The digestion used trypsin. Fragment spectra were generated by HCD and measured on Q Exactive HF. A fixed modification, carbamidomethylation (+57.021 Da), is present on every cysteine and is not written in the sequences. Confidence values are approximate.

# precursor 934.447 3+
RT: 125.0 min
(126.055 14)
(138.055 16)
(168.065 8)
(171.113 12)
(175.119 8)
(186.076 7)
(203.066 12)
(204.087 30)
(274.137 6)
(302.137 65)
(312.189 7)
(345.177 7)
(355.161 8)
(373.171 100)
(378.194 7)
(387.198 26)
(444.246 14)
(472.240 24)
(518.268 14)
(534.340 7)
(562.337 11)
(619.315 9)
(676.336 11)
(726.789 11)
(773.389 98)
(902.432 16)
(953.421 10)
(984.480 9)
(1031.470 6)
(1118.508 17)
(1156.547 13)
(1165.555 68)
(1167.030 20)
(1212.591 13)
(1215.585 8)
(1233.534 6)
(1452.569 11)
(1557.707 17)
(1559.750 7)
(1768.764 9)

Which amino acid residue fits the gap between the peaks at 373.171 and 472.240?
Here the gap is 99.069, a match for valine (V) with its residue mass of 99.068.

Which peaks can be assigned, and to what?
internal VA = 171.113 | y1 = 175.119 | b2 = 203.066 | a3 = 274.137 | b3 = 302.137 | internal PLT = 312.189 | a4 = 345.177 | b4-H2O = 355.161 | b4 = 373.171 | y9-H2O++ = 378.194 | y9++ = 387.198 | a5 = 444.246 | b5 = 472.240 | y6 = 518.268 | internal PLTLH = 562.337 | y7 = 619.315 | y8 = 676.336 | y9 = 773.389 | y10 = 902.432 | y19++ = 953.421 | y11 = 1031.470 | y12 = 1118.508 | y23-H2O++ = 1156.547 | y23++ = 1165.555 | y13 = 1233.534 | y18 = 1768.764

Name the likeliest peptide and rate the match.
SDVAVPLTLHGYSDLDSEEPGTGGAASR, 0.99

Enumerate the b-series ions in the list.
b2, b3, b4 and b5.

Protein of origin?
MAP6 domain-containing protein 1 (MAP6D1, Q9H9H5), residues 22 to 49.

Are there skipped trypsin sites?
Zero missed sites.

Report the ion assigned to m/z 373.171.
The annotation at m/z 373.171 is b4, which stands for the first 4 residues (SDVA), charge 1+.